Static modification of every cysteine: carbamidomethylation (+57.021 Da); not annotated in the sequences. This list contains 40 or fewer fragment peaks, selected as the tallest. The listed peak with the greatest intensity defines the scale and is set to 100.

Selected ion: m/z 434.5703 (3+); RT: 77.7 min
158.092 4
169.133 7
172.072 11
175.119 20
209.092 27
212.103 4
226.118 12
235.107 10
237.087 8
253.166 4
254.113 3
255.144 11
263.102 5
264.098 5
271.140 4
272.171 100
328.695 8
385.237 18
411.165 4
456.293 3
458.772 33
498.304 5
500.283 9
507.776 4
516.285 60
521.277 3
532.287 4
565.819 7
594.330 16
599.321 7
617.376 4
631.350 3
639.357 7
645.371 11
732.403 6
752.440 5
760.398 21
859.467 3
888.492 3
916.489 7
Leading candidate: NGVDFLRVEPR
Chance of being right: 99%
Modified residues: none; Molecular formula: C57H92N18O17; Theoretical neutral mass: 1300.6888 Da; Share of listed intensity explained: 70%; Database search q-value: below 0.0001; Protein's organism: Ruegeria pomeroyi; Measured neutral mass: 1300.689 Da
Labelled peaks: 158.09 y1-NH3; 172.07 b2; 175.12 y1; 235.11 int(DF-CO); 254.11 b3-NH3; 255.14 y2-NH3; 263.10 int(DF); 271.14 b3; 272.17 y2; 328.70 y5++; 385.24 y6++; 458.77 y7++; 498.30 int(LRVE); 500.28 y4; 507.78 y8-NH3++; 516.29 y8++; 532.29 int(DFLR); 565.82 y9++; 594.33 y10++; 639.36 y5-NH3; 752.44 y6-NH3

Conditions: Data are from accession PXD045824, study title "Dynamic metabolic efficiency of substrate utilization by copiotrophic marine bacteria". The study covers Alteromonas macleodii and Ruegeria pomeroyi DSS-3. Experimental condition: strain: DSS-3; material: cells; medium: glucose + acetate. The digestion used trypsin. Instrument = Orbitrap Fusion.